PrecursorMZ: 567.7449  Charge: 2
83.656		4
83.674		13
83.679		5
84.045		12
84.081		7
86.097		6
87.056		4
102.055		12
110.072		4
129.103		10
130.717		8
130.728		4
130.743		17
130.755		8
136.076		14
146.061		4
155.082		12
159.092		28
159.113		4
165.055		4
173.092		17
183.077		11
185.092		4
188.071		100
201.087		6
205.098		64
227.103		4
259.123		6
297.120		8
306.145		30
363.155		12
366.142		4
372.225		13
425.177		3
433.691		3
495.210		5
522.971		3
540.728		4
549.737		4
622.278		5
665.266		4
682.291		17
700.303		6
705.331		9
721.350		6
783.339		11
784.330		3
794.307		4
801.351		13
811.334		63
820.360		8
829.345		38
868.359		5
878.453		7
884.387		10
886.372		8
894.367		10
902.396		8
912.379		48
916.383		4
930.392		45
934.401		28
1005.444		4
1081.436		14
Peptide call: EANDRNETW
Probability correct: 99%
Chemical formula: C46H67N15O19 | Theoretical neutral mass: 1133.4738 Da | Mass error: +1.3 ppm | Cleavages seen: 7 of 8 | Source protein: DNA dC->dU-editing enzyme APOBEC-3C (APOBEC3C, Q9NRW3) | Protein positions: 26-34
Peak annotations: imm(E-H2O) 84.045, imm(N) 87.056, a1 102.055, imm(W) 159.092, a2 173.092, b2-H2O 183.077, b2 201.087, y1 205.098, b3-H2O 297.120, y2 306.145, b6-H2O 682.291, b6 700.303, y5 705.331, a7 801.351, b7-H2O 811.334, y6 820.360, b7 829.345, a8 902.396, b8-H2O 912.379, b8 930.392, y7 934.401, y8 1005.444

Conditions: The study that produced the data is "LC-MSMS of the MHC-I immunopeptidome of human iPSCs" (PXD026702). The sample analysed here came from Homo sapiens. No protease was added before measurement. Instrument for these spectra: Q Exactive HF.